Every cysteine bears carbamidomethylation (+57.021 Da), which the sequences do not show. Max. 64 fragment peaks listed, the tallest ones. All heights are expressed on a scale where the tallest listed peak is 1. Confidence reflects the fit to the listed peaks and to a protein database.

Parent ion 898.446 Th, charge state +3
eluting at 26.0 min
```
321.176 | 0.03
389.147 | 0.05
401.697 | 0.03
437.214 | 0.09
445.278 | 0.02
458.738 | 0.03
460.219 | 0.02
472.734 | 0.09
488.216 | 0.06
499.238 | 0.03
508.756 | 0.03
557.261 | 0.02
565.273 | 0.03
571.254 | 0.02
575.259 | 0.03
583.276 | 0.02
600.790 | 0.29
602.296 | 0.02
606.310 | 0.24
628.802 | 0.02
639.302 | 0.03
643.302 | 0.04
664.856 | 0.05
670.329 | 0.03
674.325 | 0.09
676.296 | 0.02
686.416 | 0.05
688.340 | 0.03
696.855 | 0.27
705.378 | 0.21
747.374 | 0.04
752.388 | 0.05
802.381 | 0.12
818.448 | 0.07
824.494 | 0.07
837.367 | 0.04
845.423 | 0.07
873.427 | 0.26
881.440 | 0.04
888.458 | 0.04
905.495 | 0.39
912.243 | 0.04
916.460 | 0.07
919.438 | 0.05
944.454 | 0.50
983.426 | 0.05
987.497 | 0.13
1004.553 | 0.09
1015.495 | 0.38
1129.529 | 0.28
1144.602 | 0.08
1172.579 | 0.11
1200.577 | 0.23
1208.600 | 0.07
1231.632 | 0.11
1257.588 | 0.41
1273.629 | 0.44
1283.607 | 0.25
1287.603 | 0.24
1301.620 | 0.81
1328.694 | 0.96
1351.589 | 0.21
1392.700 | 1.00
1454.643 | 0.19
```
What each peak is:
mz,ion
321.176,y3
606.310,y6
705.378,y7
818.448,y8
905.495,y9
1004.553,y10
1208.600,y12
1392.700,y14
696.855,y14²⁺
747.374,y15²⁺
674.325,b6
802.381,b7
401.697,b7²⁺
873.427,b8
437.214,b8²⁺
944.454,b9
472.734,b9²⁺
1015.495,b10
1129.529,b11
565.273,b11²⁺
1200.577,b12
600.790,b12²⁺
1301.620,b13
688.340,y7-NH3
888.458,y9-NH3
1328.694,y14-CH4SO
664.856,y14-CH4SO²⁺
499.238,b10-H2O²⁺
1283.607,b13-H2O
845.423,a8
916.460,a9
987.497,a10
1172.579,a12
1273.629,a13
389.147,PSGM(ox) internal
488.216,PSGM(ox)V internal
Ranking:
1. IRGESMQAAANATPSGM(ox)VSIVGLDSSK - 0.99
Mods: oxidation on M17; Formula: C110H189N33O41S2; Cleavages seen: 15 of 26; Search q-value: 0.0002

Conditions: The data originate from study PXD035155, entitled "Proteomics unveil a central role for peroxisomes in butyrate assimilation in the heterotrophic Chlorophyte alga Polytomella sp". Organism(s): Polytomella sp. SAG 198.80. The sample: strain: SAG 198.80; material: cells; medium: HBP medium with butyrate (1 gC/L); time: exponential growth phase. The protein sample was treated with trypsin for digestion. The spectra were recorded on Q Exactive HF.